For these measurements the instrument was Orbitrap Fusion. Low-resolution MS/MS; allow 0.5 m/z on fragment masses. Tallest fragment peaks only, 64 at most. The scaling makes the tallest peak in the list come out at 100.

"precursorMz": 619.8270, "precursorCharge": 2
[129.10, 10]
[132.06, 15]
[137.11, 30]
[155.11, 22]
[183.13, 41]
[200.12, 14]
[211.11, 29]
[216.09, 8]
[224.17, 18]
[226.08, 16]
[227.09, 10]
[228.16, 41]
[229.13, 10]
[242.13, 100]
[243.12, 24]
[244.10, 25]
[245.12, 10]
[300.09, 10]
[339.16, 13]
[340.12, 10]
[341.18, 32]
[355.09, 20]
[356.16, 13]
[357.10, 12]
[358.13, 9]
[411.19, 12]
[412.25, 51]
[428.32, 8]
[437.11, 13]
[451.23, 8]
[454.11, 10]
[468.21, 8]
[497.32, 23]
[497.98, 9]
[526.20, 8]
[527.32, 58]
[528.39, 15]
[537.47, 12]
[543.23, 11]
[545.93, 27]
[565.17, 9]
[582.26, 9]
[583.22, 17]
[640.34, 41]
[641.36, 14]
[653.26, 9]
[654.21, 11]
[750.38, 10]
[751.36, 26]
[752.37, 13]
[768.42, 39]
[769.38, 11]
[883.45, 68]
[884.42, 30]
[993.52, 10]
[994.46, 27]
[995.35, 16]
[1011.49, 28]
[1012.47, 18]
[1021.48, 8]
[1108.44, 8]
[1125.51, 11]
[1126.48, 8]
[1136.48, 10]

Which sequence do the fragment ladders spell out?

Taking the precursor at m/z 619.8270 with its charge of 2+, we get a neutral mass of 1237.639 Da.

Reading from the C-terminal end, the y series starts at water plus a proton (19.018):
y? 155.11: +136.09 = residues not identified by this step
y? 242.13: +87.02 = S
y? 341.18: +99.05 = V
y? 412.25: +71.07 = A
y? 527.32: +115.07 = D
y? 640.34: +113.02 = L/I
y? 768.42: +128.08 = K/Q
y? 883.45: +115.03 = D
y? 1011.49: +128.04 = K/Q
y? 1125.51: +114.02 = N
Difference between MH+ and the last y ion: 113.14 = L/I

We read the b series from the N-terminus, starting from a proton (1.007):
b2 228.16: +227.15 = a gap (could be A + R, or K/Q + V, or L/I + N, in either order)
b3 356.16: +128.00 = K/Q

Sequence with mass gaps: LN(K/Q)D(K/Q)LDAVS{136.09}. L is written for L/I.

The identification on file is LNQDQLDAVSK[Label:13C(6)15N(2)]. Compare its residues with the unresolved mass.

136.09 Da is K[Label:13C(6)15N(2)], whose residues add up to 136.109.
Total: 1237.639 Da calculated, 1237.639 Da from the precursor.

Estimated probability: 99%
Fragment ions:
137.11  y1-H2O
155.11  y1
200.12  a2
211.11  b2-NH3
224.17  y2-H2O
228.16  b2
242.13  y2
339.16  b3-NH3
341.18  y3
356.16  b3
412.25  y4
454.11  b4-NH3
527.32  y5
528.39  y5 isotope
582.26  b5-NH3
640.34  y6
641.36  y6 isotope
750.38  y7-H2O
751.36  y7-NH3
752.37  y7-NH3 isotope
768.42  y7
769.38  y7 isotope
883.45  y8
884.42  y8 isotope
993.52  y9-H2O
994.46  y9-NH3
995.35  y9-NH3 isotope
1011.49  y9
1012.47  y9 isotope
1108.44  y10-NH3
1125.51  y10
1126.48  y10 isotope